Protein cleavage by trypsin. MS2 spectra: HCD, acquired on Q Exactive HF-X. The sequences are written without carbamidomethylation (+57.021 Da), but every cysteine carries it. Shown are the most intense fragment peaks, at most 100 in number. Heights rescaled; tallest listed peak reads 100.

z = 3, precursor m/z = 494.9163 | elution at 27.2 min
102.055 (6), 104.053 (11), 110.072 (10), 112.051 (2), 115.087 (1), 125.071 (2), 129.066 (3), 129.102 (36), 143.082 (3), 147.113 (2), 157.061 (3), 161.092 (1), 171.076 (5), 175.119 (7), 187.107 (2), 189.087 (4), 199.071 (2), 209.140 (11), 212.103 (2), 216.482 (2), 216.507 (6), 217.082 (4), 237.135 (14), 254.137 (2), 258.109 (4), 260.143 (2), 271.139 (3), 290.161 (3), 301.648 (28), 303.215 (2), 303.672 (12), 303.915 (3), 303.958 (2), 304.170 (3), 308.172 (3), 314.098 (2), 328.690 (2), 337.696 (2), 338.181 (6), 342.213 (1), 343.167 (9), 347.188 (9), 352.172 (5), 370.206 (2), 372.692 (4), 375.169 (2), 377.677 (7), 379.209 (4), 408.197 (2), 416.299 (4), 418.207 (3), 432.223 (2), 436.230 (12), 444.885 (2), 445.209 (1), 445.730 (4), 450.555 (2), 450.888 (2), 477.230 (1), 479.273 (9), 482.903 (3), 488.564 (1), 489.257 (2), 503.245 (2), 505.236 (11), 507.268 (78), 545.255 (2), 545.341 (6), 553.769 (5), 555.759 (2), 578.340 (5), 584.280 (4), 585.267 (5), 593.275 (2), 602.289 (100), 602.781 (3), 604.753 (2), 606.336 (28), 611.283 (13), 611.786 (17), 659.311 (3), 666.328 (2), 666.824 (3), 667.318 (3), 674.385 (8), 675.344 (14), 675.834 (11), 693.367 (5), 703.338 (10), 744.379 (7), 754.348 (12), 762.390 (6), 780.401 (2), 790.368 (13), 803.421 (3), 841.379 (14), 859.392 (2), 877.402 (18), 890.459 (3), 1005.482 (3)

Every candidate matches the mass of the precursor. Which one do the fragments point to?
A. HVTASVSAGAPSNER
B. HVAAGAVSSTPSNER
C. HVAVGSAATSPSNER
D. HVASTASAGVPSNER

Chosen: B (HVAAGAVSSTPSNER). b and y ion matches: 7 for A, 20 for B, 10 for C and 7 for D.

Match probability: 0.99
Peak labels:
- y(1), 175.119
- y(3), 418.207
- y(4), 505.236
- y(5), 602.289
- y(5)++, 301.648
- y(6), 703.338
- y(6)++, 352.172
- y(7), 790.368
- y(8), 877.402
- b(2), 237.135
- b(3), 308.172
- b(4), 379.209
- b(5), 436.230
- b(6), 507.268
- b(6)++, 254.137
- b(7), 606.336
- b(7)++, 303.672
- b(8), 693.367
- b(8)++, 347.188
- b(9), 780.401
- y(5)-H2O, 584.280
- y(5)-NH3, 585.267
- y(6)-H2O++, 343.167
- y(8)-H2O, 859.392
- b(3)-H2O, 290.161
- b(6)-H2O, 489.257
- b(8)-H2O++, 338.181
- b(9)-H2O, 762.390
- b(10)-H2O++, 432.223
- a(2), 209.140
- a(6), 479.273
- a(7), 578.340
- int. AA-CO, 115.087
- int. AG, 129.066
- int. AA, 143.082
- int. ST-CO, 161.092
- int. ST-H2O, 171.076
- int. VS, 187.107
- int. ST, 189.087
- int. AAGA, 271.139
- imm E, 102.055
- imm H, 110.072